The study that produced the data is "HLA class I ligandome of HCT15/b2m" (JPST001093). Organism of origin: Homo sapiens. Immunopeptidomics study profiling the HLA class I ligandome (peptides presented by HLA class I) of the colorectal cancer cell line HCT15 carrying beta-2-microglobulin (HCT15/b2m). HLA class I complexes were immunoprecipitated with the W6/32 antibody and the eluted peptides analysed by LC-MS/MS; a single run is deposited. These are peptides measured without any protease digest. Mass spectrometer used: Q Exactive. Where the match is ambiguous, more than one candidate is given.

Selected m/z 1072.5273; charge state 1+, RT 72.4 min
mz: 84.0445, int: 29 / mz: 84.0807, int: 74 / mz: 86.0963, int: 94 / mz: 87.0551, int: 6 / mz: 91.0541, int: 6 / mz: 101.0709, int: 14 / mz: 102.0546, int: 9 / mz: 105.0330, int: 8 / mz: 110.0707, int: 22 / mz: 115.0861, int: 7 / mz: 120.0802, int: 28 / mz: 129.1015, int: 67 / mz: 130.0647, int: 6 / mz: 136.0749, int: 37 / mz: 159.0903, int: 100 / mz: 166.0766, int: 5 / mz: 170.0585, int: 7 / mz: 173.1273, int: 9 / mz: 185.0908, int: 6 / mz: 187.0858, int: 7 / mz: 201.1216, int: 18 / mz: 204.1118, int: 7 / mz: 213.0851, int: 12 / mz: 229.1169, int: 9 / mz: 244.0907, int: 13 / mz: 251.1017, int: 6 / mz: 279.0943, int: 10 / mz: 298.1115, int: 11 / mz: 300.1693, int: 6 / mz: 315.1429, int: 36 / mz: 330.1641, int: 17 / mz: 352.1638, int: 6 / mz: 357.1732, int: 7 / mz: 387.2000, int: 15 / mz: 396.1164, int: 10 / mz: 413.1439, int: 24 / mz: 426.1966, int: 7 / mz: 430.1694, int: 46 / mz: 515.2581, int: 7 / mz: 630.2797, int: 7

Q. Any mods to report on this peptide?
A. No.

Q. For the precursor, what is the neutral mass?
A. 1071.520 Da = 1 × (m/z − 1.00728).

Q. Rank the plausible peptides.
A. SLWQDIPDV (confident, 98%)

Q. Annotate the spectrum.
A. 84.0445 = Imm-Q-NH3 | 86.0963 = Imm-L/I | 101.0709 = Imm-Q | 159.0903 = Imm-W | 173.1273 = a2 | 201.1216 = b2 | 330.1641 = y3 | 357.1732 = internal-QDI | 387.2000 = b3 | 430.1694 = internal-WQD | 515.2581 = b4 | 630.2797 = b5

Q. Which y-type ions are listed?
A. y3.

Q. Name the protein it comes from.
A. Rho guanine nucleotide exchange factor 19 (ARHGEF19, Q8IW93), residues 353 to 361.

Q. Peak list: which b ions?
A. b2, b3, b4 and b5.